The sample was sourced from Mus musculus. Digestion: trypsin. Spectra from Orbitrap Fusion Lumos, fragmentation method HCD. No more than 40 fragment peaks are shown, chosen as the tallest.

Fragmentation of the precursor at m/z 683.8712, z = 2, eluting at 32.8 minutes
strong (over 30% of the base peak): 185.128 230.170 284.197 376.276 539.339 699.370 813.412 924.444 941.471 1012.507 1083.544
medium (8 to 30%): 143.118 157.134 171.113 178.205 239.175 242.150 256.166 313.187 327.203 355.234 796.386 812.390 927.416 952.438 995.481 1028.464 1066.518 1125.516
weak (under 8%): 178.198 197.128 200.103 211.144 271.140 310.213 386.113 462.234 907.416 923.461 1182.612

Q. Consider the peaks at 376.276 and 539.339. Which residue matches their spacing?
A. Between the peaks lies a gap of 163.063, matching tyrosine (Y), for which the residue mass is 163.063.

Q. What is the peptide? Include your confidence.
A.
  IAVAAQNC(+57.02)YK(+229.16) - 99%

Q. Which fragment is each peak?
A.
376.276: y1
539.339: y2
699.370: y3
813.412: y4
941.471: y5
1012.507: y6
1083.544: y7
1182.612: y8
185.128: b2
284.197: b3
355.234: b4
796.386: y4-NH3
924.444: y5-NH3
995.481: y6-NH3
1066.518: y7-NH3
157.134: a2
143.118: internal-AV-CO
171.113: internal-AV
200.103: internal-AQ
242.150: internal-AVA
271.140: internal-AAQ
313.187: internal-AVAA
230.170: intact tag

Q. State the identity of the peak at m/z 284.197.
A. The ion at m/z 284.197 is b3, corresponding to the first 3 residues (IAV), charge 1+.